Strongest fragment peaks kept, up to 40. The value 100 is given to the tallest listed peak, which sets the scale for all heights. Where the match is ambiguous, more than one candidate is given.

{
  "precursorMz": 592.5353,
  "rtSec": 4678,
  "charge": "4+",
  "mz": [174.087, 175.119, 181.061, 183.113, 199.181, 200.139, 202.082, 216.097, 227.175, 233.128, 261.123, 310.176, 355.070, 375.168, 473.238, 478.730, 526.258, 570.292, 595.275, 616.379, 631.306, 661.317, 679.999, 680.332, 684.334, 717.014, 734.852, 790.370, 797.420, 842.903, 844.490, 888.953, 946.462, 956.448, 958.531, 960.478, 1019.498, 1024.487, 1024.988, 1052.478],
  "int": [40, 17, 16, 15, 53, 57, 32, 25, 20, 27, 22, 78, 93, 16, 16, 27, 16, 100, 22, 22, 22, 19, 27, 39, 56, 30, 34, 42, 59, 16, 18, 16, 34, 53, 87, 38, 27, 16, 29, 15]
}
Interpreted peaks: y2 (310.18), y3 (473.24), y4 (570.29), y5 (684.33), y6 (797.42), y7 (960.48), y15^2 (1019.50), y15^3 (680.00), b2 (202.08), a2 (174.09), int(NPY) (375.17), y15^3 iso1 (680.33)
Peptide candidates:
1) NSQFDFLRFDHYLNPYYK (confidence 99%)
Mods: none
Chemical formula: C113H151N27O30
Calculated mass: 2366.1120 Da
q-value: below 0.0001
Neutral mass: 2366.112 Da

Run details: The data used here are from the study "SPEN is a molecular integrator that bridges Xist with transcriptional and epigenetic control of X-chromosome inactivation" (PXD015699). The sample originates from Mus musculus. Conditions of this sample: material: nuclear extract; extract: GFP-trap immunoprecipitate. The proteins had been digested by trypsin. The fragmentation method was HCD, and the measurements were made on Q Exactive HF-X.